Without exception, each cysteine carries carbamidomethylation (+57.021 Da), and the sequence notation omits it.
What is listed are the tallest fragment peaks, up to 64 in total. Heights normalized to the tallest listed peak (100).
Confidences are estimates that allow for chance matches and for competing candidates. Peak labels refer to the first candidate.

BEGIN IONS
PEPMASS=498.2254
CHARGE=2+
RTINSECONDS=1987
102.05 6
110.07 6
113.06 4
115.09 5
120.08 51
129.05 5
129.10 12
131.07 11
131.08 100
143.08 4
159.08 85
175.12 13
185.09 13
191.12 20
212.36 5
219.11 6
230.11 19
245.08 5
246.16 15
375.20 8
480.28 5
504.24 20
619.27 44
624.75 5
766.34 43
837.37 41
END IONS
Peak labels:
m/z 131.08: a(2)
m/z 159.08: b(2)
m/z 120.08: Imm-F
m/z 619.27: y(5)
m/z 766.34: y(6)
m/z 837.37: y(7)
m/z 191.12: internal AF-CO
m/z 504.24: y(4)
m/z 230.11: b(3)
m/z 246.16: y(2)
m/z 175.12: y(1)
m/z 375.20: y(3)
m/z 102.05: Imm-E
m/z 219.11: internal AF
m/z 245.08: internal DE
m/z 115.09: internal AA-CO
m/z 143.08: internal AA
Sequence: SAAFDEEAR
Estimated confidence: 0.99
Modified residues: none
Theoretical neutral mass: 994.4356 Da
Intensity explained: 88%
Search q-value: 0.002
Protein's organism: Homo sapiens
Order not shown by the fragments: S1-A2

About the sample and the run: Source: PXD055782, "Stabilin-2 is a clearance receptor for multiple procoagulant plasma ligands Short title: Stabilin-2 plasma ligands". In terms of species, the sample is from Homo sapiens. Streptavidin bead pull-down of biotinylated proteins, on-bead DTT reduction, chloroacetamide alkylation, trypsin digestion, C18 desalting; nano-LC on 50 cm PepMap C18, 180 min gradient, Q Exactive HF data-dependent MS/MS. Conditions of this sample: material: cultured cells incubated with human plasma; treatment: human plasma and biotin (TurboID proximity labeling); extract: streptavidin pull-down of biotinylated proteins. Cleaved with trypsin. The experiment used HCD for fragmentation.